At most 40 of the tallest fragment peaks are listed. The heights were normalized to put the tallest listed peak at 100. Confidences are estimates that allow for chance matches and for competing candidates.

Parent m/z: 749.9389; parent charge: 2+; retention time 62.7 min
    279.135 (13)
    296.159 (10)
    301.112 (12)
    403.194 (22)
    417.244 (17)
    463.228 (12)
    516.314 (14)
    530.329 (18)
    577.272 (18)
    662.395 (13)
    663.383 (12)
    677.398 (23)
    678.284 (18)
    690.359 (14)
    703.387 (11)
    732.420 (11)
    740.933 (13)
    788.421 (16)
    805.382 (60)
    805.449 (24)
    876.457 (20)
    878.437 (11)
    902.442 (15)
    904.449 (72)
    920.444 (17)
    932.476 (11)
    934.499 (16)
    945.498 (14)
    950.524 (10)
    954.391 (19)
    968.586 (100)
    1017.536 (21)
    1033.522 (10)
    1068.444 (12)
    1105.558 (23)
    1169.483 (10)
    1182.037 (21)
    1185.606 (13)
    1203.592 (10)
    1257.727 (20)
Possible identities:
1. QLAAFPAQLTGLLR	0.60
Marked peaks: 296.16 b3-NH3, 677.40 y13-NH3(2+), 740.93 precursor-H2O(2+), 968.59 y9, 1257.73 y12

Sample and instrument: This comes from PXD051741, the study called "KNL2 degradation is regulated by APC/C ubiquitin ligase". Species of origin: Arabidopsis thaliana. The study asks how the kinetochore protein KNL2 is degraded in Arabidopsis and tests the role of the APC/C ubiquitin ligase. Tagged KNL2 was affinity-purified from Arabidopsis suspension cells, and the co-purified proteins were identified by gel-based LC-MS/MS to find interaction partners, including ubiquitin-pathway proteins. Experimental condition: extract: IgG bead affinity purification, in-gel tryptic digest. Digestion of the proteins employed trypsin. For these measurements the instrument was maXis.